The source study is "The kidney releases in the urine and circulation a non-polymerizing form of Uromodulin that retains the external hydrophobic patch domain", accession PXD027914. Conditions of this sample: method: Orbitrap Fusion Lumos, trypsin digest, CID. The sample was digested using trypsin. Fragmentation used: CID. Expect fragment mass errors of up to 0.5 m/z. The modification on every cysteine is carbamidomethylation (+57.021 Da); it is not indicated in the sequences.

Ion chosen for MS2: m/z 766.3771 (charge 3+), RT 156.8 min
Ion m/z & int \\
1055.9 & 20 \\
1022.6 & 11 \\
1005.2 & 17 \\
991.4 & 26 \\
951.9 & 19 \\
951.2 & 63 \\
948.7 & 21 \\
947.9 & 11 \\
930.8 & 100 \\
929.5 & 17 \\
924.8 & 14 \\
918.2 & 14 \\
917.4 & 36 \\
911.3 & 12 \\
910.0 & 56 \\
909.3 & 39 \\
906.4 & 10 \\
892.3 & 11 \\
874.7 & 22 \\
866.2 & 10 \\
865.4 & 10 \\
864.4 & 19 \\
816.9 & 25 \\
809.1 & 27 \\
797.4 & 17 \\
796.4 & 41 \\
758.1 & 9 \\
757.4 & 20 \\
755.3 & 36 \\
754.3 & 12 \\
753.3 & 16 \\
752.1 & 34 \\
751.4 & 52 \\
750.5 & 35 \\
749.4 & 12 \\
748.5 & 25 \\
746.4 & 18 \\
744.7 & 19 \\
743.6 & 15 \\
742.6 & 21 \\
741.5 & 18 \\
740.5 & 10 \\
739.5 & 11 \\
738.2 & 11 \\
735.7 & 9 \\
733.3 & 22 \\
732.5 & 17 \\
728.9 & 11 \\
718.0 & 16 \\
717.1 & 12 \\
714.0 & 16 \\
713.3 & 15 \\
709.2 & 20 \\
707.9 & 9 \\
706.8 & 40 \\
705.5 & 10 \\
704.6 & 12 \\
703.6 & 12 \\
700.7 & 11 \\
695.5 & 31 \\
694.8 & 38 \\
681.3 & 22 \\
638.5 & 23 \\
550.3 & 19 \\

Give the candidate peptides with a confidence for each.
VIDGHNDLPWQLLDMFNNR (prob. 99%)

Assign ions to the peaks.
y4 at 550.3; b11++ or y15+++ at 638.5; y5 at 681.3; b12++ at 694.8; b7 or b13++ at 751.4; y6 at 796.4; y6 13C at 797.4; b14++ at 809.1; b8 at 864.4; b8 13C at 865.4; b15++ at 874.7; y7 at 909.3; b17++ at 1005.2; y8 at 1022.6

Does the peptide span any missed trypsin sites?
It has none.